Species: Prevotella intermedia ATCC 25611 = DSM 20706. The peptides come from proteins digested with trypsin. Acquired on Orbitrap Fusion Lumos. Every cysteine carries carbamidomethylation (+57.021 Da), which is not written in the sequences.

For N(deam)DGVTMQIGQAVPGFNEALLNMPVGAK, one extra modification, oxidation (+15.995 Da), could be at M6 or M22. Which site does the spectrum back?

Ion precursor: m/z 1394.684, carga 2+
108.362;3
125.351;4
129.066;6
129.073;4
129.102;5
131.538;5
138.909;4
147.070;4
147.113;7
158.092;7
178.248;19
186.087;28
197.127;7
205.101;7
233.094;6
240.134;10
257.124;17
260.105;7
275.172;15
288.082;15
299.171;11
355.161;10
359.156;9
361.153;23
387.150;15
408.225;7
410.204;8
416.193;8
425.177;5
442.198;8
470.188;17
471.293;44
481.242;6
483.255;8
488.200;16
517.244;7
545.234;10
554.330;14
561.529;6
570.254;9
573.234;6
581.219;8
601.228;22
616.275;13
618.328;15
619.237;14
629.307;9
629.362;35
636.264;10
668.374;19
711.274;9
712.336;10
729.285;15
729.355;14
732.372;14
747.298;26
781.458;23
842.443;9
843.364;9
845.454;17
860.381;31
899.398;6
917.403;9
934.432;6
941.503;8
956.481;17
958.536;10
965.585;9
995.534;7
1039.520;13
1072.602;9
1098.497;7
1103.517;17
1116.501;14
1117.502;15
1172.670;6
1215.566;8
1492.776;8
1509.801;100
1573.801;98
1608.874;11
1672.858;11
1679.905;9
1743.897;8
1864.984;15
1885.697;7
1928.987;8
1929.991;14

Localized to M22: N(deam)DGVTMQIGQAVPGFNEALLNM(ox)PVGAK. What is seen for b7 at 747.298, b8 at 860.381 and y15 at 1573.801 fits M22 and does not fit M6.

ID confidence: 0.99
Explained peaks:
- int GA, 129.07
- y1-H2O, 129.10
- y1, 147.11
- int GQ-CO, 158.09
- int GQ, 186.09
- int VP, 197.13
- int TM-CO, 205.10
- int TM, 233.09
- int GQA, 257.12
- int MQ, 260.11
- y3, 275.17
- b3, 288.08
- int QIG, 299.17
- a4, 359.16
- int TMQ, 361.15
- b4, 387.15
- int PGFN, 416.19
- b5-H2O, 470.19
- y5, 471.29
- b5, 488.20
- int PGFNE, 545.23
- y6-CH4SO, 554.33
- b6-H2O, 601.23
- int PGFNEA, 616.28
- y6, 618.33
- b6, 619.24
- y7-CH4SO, 668.37
- b7-H2O, 729.29
- y7, 732.37
- b7, 747.30
- y8-CH4SO, 781.46
- y8, 845.45
- b8, 860.38
- b9-H2O, 899.40
- b9, 917.40
- y9-NH3, 941.50
- y19-NH3²⁺, 956.48
- y9, 958.54
- b11-H2O, 1098.50
- b11, 1116.50
- b11 isotope, 1117.50
- b12, 1215.57
- y15-CH4SO, 1509.80
- y15, 1573.80
- y16-CH4SO, 1608.87
- y16, 1672.86
- y17-CH4SO, 1679.91
- y17, 1743.90
- y19-CH4SO, 1864.98
- y19, 1928.99
- y19 isotope, 1929.99